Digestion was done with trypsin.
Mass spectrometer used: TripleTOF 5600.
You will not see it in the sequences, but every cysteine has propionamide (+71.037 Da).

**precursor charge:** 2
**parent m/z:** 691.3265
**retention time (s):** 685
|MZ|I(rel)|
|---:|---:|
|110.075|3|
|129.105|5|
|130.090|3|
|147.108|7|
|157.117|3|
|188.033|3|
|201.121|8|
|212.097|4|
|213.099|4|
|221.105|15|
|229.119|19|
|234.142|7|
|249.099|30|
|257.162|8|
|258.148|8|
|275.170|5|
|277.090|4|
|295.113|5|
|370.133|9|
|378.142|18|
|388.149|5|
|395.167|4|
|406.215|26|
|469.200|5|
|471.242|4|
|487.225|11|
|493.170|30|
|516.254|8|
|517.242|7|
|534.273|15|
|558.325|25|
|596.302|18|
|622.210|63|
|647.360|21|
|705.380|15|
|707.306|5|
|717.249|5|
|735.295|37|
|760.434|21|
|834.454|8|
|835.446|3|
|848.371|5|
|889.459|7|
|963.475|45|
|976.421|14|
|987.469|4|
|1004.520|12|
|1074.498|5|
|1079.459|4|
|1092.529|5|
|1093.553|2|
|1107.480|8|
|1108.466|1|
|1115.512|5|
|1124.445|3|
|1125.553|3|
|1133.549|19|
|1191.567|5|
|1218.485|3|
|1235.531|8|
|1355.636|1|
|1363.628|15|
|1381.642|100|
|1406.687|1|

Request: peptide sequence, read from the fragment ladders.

The 2+ precursor at m/z 691.3265 corresponds to a neutral mass of 1380.638 Da.

y ladder, read from the C-terminal end, beginning with water plus a proton (19.018):
y2 275.170: +256.152 = possibly K + Q
y3 406.215: +131.045 = M
y4 534.273: +128.058 = Q
y5 647.360: +113.087 = L/I
y6 760.434: +113.074 = L/I
y8 1004.520: +244.086 = possibly D + E, or M(+15.99) + P
y9 1133.549: +129.029 = E
MH+ exceeds the last y ion by 248.10, corresponding to possibly F + T, or M(+15.99) + T

b-ion series, N-terminus onward, starting at 1.007 (a proton):
b2 249.099: +248.092 = possibly M(+15.99) + T
b3 378.142: +129.043 = E
b4 493.170: +115.028 = D
b5 622.210: +129.040 = E
b6 735.295: +113.085 = L/I
b7 848.371: +113.076 = L/I
b8 976.421: +128.050 = Q
b9 1107.480: +131.059 = M
b10 1235.531: +128.051 = Q
The whole peptide (MH+ - H2O) lies 128.10 above the last b ion, matching K

That gives <248.092>EDELLQMQK; these steps do not settle the rest. L = Leu or Ile.

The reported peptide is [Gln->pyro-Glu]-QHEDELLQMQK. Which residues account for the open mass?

248.092 = [Gln->pyro-Glu]-QH (calculated 248.091)
The peptide's calculated mass is 1380.634 Da.

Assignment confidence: confident, 99%
Peaks accounted for: 275.170 is y2; 406.215 is y3; 534.273 is y4; 647.360 is y5; 760.434 is y6; 1004.520 is y8; 1133.549 is y9; 249.099 is b2; 378.142 is b3; 493.170 is b4; 622.210 is b5; 735.295 is b6; 848.371 is b7; 976.421 is b8; 1107.480 is b9; 1235.531 is b10; 257.162 is y2-H2O; 258.148 is y2-NH3; 517.242 is y4-NH3; 987.469 is y8-NH3; 221.105 is a2; 1381.642 is p; 471.242 is int(DELL)